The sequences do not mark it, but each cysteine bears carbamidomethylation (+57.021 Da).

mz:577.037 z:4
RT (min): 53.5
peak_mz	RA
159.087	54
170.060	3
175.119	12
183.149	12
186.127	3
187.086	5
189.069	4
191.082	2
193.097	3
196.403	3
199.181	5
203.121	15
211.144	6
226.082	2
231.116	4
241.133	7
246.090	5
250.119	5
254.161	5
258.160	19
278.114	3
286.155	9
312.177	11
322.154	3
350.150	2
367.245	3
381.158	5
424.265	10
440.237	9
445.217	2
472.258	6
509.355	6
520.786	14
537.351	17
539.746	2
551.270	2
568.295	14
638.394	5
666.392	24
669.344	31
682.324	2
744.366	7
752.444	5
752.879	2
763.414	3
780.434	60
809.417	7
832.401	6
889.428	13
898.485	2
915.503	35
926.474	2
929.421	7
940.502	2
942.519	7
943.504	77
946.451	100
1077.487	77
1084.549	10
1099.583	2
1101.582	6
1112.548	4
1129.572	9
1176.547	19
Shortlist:
1. RPLGLENYWVMGGYTQQHR | secure, 99%
Chemical formula: C103H153N31O28S
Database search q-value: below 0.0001
Species: Sordaria macrospora
Peaks accounted for: 175.119: y_1, 312.177: y_2, 440.237: y_3, 568.295: y_4, 669.344: y_5, 832.401: y_6, 889.428: y_7, 445.217: y_7²⁺, 946.451: y_8, 1077.487: y_9, 1176.547: y_10, 254.161: b_2, 367.245: b_3, 424.265: b_4, 537.351: b_5, 666.392: b_6, 780.434: b_7, 943.504: b_8, 472.258: b_8²⁺, 1129.572: b_9, 551.270: y_4-NH3, 929.421: y_8-NH3, 763.414: b_7-NH3, 926.474: b_8-NH3, 1112.548: b_9-NH3, 509.355: a_5, 638.394: a_6, 752.444: a_7, 915.503: a_8, 1101.582: a_9, 183.149: int. PL-CO, 189.069: int. MG, 203.121: int. VM-CO, 211.144: int. PL, 231.116: int. VM, 246.090: int. MGG, 250.119: int. NY-CO, 258.160: int. WV-CO, 278.114: int. NY, 286.155: int. WV, 322.154: int. YW-CO, 350.150: int. YW

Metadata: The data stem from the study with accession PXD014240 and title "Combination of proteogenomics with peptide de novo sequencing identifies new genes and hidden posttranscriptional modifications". Sampled organism(s): Sordaria macrospora. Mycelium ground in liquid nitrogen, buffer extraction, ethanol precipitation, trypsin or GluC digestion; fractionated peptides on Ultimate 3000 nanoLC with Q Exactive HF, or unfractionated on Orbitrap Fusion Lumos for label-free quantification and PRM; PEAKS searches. Protease: trypsin.